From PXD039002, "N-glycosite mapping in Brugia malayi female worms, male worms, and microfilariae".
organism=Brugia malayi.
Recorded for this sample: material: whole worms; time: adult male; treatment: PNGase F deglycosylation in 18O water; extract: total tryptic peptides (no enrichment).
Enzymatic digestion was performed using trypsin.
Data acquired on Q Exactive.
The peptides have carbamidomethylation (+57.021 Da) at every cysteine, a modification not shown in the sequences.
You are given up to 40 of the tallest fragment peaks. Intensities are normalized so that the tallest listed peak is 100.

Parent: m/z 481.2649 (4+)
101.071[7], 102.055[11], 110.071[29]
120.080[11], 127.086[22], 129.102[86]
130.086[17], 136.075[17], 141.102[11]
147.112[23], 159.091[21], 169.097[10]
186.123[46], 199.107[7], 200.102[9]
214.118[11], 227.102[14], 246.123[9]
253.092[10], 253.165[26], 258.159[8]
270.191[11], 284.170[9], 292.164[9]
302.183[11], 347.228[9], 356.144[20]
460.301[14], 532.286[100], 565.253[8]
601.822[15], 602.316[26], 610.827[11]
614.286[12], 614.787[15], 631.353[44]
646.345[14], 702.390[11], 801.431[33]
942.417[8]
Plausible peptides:
#1 LRFDVAQYKPEEVTVK 90%
Mass error: -0.2 ppm
Share of listed intensity explained: 71%
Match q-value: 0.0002
Precursor neutral mass: 1921.030 Da
Order not fixed by the main ion series: L1-R2, F3-D4, Q7-K9, P10-V13, T14-V15
Peak identities:
  101.07 Q immonium
  102.06 E immonium
  120.08 F immonium
  127.09 b2-NH3^2
  129.10 y1-H2O
  130.09 y1-NH3
  136.08 Y immonium
  147.11 y1
  199.11 internal PE-CO
  200.10 internal AQ
  227.10 internal PE
  253.17 b2-NH3
  270.19 b2
  292.16 internal YK
  347.23 y3
  356.14 internal PEE
  532.29 b4
  601.82 y10-H2O^2
  602.32 y10-NH3^2
  610.83 y10^2
  631.35 b5
  646.35 y11^2
  702.39 b6
  801.43 y7